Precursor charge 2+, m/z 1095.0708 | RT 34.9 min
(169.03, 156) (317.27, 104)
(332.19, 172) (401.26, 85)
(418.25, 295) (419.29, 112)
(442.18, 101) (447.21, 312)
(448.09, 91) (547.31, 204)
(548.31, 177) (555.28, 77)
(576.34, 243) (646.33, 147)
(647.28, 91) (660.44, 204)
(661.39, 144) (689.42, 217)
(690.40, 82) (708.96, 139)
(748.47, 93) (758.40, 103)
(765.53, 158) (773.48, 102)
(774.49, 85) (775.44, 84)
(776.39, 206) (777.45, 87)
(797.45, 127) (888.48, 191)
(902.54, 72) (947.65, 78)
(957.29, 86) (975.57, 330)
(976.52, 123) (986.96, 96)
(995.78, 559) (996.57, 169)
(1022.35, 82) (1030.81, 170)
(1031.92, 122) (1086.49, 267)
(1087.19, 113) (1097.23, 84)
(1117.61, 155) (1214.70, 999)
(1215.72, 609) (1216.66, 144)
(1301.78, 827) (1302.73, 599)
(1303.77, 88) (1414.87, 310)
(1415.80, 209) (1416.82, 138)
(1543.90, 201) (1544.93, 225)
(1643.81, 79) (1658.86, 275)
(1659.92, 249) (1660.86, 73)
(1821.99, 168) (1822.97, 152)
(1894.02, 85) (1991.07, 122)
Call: KAPAYDELSPSQELLETGIK (confidence 0.99)
Modified residues: none
Chemical formula: C97H157N23O34
Precursor mass error: +0.3 ppm
Share of listed intensity explained: 66%
Residues the ladder does not order: K1-A2, P3-A4, S11-Q12, G18-K20
Ions assigned: 317.27 -> y3, 401.26 -> y4-NH3, 418.25 -> y4, 419.29 -> y4 iso1, 547.31 -> y5, 646.33 -> b6, 660.44 -> y6, 708.96 -> b13²⁺, 758.40 -> b7-NH3, 765.53 -> b14²⁺, 773.48 -> y7, 775.44 -> b7, 888.48 -> b8, 902.54 -> y8, 975.57 -> b9, 976.52 -> b9 iso1, 995.78 -> y18²⁺, 1022.35 -> b19²⁺ or y19-H2O²⁺, 1030.81 -> y9 or y19²⁺, 1117.61 -> y10, 1214.70 -> y11, 1215.72 -> y11 iso1, 1301.78 -> y12, 1302.73 -> y12 iso1, 1414.87 -> y13, 1415.80 -> y13 iso1, 1543.90 -> y14, 1544.93 -> y14 iso1, 1658.86 -> y15, 1659.92 -> y15 iso1, 1821.99 -> y16, 1822.97 -> y16 iso1

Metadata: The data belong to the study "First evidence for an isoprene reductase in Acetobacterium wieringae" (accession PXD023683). Conditions of this sample: organism: enrichment culture (Acetobacterium wieringae and Comamonas sp.); material: cells; medium: H2/bicarbonate minimal medium; treatment: no isoprene; time: 10 days. Protein cleavage by trypsin. The instrument was Orbitrap Fusion Lumos, and the fragmentation method was HCD. Low-resolution MS/MS; allow 0.5 m/z on fragment masses.